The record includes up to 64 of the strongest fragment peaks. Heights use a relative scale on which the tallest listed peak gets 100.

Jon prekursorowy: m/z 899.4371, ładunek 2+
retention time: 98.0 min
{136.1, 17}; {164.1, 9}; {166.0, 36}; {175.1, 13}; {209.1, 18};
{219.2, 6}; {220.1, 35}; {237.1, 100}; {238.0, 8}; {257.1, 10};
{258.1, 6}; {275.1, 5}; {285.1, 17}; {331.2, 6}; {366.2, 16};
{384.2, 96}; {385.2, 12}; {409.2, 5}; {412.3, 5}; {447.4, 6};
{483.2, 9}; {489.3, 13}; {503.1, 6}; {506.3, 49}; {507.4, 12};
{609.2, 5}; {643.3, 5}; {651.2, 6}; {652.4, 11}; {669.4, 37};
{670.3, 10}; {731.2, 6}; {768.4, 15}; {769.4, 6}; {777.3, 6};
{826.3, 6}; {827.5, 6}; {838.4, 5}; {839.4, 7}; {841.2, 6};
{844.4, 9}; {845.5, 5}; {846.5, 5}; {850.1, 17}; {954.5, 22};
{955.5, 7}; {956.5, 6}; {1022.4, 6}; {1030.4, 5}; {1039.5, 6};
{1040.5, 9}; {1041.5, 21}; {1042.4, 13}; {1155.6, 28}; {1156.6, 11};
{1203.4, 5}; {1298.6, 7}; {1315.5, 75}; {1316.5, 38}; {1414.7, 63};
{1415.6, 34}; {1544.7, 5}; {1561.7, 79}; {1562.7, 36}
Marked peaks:
175.1  y1
409.2  y3
506.3  y4
669.4  y5
768.4  y6
954.5  y7
1041.5  y8
1155.6  y9
1315.5  y10
1414.7  y11
1561.7  y12
850.1  y13^2
237.1  b2
384.2  b3
483.2  b4
643.3  b5
844.4  b7
1030.4  b8
489.3  y4-NH3
651.2  y5-H2O
652.4  y5-NH3
1298.6  y10-NH3
1544.7  y12-NH3
219.2  b2-H2O
366.2  b3-H2O
826.3  b7-H2O
209.1  a2
136.1  Y immonium
385.2  b3 13C
507.4  y4 13C
670.3  y5 13C
769.4  y6 13C
845.5  b7 13C
955.5  y7 13C
1042.4  y8 13C
1156.6  y9 13C
1316.5  y10 13C
1415.6  y11 13C
1562.7  y12 13C
Best hit: VHFVC(cam)NSWVYPSFR, probability 90%
Mods: carbamidomethylation on C5
Formula: C85H116N22O20S
Calculated mass: 1796.8457 Da
Cleavages seen: 12 of 13
Protein match: Linoleate 9S-lipoxygenase A (LOX1.1, P38415)
Residues whose order the peaks leave open: S12-F13

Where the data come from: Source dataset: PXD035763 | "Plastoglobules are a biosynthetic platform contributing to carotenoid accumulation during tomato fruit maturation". The sample analysed here came from Solanum lycopersicum. Sample conditions: strain: Micro-Tom; material: fruit plastoglobules. Digestion of the proteins employed trypsin. Tandem mass spectra were obtained on Orbitrap Exploris 480. The fragment scans are low resolution (about ±0.5 m/z).